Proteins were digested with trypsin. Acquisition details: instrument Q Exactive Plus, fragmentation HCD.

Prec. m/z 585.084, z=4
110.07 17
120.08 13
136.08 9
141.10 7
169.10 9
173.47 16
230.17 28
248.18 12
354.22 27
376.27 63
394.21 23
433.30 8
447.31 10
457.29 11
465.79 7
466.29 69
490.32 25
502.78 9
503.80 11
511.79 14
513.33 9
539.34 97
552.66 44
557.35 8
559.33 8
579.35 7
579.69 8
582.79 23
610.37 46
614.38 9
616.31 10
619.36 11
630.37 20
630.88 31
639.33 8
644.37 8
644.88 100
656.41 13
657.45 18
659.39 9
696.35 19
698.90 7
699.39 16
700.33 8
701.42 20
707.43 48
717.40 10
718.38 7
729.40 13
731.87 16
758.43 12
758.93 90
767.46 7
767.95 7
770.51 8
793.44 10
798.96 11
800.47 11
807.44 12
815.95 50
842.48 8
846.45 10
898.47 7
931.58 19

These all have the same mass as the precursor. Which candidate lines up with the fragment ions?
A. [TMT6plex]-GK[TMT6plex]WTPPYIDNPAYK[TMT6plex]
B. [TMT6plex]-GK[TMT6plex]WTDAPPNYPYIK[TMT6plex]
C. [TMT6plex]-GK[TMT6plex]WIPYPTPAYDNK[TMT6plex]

Pick A, [TMT6plex]-GK[TMT6plex]WTPPYIDNPAYK[TMT6plex]. Count the b and y ions that match: 11 for A, 4 for B and 3 for C.

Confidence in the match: 99%
Fragment annotation: Imm-Y at 136.08, internal PA-CO at 141.10, internal PA at 169.10, whole tag at 230.17, y4(2+) at 354.22, y1 at 376.27, b4-H2O(2+) at 457.29, b4(2+) at 466.29, y2 at 539.34, y3 at 610.37, b7(2+) at 644.88, internal PPYIDN at 700.33, b8(2+) at 701.42, y4 at 707.43, b9(2+) at 758.93, b10-NH3(2+) at 807.44, b10(2+) at 815.95, b4 at 931.58